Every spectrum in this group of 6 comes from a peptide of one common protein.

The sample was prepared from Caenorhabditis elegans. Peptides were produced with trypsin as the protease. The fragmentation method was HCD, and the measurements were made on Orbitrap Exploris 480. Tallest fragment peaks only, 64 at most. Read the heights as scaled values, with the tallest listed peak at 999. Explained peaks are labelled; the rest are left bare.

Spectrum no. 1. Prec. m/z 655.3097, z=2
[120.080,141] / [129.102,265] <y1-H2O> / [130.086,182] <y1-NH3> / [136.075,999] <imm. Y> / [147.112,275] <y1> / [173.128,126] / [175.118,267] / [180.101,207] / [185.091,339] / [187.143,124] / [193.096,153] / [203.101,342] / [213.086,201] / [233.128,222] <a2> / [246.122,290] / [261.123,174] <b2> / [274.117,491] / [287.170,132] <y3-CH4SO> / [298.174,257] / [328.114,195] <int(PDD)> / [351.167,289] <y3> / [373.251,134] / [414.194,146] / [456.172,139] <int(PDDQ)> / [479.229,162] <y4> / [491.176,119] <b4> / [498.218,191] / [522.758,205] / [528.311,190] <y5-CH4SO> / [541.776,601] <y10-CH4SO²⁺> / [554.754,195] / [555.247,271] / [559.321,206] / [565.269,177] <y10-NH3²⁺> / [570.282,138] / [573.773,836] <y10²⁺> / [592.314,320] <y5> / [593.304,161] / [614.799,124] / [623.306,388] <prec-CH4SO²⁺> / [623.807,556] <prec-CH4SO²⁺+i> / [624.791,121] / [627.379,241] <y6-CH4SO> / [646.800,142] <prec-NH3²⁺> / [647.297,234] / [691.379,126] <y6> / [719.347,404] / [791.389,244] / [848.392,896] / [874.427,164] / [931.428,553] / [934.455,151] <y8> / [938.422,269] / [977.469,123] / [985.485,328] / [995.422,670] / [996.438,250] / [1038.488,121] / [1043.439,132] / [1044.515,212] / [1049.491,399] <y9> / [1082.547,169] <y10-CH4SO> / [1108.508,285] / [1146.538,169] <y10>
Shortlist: {"YPDDQVLQGM(ox)K": 0.99}

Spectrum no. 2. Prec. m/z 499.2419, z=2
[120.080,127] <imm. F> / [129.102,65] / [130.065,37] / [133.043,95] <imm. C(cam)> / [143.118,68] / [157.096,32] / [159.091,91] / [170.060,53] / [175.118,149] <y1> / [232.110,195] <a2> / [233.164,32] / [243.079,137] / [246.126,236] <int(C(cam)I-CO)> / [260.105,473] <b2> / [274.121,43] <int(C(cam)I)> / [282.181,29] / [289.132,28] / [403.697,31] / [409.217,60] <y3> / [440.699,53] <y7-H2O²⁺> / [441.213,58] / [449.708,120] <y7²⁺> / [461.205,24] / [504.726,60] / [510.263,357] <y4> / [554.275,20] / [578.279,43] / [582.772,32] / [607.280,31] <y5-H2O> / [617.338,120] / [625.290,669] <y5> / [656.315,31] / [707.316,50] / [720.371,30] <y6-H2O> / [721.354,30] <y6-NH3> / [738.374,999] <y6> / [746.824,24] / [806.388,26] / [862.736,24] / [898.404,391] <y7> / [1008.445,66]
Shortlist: {"VC(cam)IDTSFR": 0.99}

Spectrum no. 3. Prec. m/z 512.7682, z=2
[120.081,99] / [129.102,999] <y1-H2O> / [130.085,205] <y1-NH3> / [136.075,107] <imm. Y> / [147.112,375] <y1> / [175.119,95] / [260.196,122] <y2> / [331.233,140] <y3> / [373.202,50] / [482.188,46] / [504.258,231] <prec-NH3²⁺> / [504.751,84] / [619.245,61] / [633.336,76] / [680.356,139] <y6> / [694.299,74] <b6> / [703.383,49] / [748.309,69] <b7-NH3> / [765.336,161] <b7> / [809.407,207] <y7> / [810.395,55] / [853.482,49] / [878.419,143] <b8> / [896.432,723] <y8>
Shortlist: {"KSEGYEALK": 0.99}

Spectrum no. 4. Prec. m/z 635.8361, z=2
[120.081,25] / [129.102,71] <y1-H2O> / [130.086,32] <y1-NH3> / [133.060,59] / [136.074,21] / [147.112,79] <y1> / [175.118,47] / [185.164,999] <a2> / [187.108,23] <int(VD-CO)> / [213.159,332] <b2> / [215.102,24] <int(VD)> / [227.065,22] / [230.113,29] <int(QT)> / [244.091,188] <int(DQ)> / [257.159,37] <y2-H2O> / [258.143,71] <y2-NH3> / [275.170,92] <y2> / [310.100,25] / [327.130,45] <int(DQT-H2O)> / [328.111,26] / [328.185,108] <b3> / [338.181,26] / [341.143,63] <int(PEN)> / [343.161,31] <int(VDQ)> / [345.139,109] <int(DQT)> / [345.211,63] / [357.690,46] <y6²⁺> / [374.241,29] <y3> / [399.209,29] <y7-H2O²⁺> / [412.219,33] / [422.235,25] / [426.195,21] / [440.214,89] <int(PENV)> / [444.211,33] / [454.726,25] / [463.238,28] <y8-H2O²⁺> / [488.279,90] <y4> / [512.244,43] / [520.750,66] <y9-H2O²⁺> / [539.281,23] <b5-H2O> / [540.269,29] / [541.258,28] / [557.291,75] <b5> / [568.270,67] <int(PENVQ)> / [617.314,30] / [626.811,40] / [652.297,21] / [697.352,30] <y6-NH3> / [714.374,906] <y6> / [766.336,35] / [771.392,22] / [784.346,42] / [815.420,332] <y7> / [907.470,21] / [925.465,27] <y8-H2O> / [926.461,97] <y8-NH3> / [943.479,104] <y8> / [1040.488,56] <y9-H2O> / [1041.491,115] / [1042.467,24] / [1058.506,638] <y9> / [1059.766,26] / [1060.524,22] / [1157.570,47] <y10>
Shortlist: {"LVDQTPENVQK": 0.99}

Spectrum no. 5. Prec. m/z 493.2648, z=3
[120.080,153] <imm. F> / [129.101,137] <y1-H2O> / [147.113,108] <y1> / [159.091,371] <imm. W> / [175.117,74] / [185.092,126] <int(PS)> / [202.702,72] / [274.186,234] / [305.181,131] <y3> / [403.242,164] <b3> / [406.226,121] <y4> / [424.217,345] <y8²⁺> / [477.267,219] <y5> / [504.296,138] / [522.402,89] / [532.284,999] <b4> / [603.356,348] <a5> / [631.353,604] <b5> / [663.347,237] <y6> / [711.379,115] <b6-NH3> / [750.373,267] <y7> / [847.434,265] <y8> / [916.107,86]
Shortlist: {"RFVEVPSWATSAK": 0.99}

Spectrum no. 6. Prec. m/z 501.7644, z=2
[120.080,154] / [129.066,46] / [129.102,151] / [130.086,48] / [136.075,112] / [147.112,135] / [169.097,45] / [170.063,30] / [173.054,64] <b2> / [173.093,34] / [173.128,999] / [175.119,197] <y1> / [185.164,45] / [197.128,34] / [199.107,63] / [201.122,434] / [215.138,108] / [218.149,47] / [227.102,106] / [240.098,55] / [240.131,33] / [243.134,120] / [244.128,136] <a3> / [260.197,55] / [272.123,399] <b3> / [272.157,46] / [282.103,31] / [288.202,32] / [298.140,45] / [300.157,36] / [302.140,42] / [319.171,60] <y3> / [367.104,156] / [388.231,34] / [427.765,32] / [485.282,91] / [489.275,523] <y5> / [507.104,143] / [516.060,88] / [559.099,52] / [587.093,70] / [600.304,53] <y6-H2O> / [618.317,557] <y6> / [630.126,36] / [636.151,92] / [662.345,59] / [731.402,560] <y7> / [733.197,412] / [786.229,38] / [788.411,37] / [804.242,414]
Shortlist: {"DGVIEGISGR": 0.99}

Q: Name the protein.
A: Tripeptidyl-peptidase 2 (tpp-2, Q09541).

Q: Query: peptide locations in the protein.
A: DGVIEGISGR (135-144), VCIDTSFR (258-265), RFVEVPSWATSAK (717-729), YPDDQVLQGMK (950-960), LVDQTPENVQK (1129-1139), KSEGYEALK (1252-1260).

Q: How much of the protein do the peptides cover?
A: 62 of 1374 residues; coverage 5%.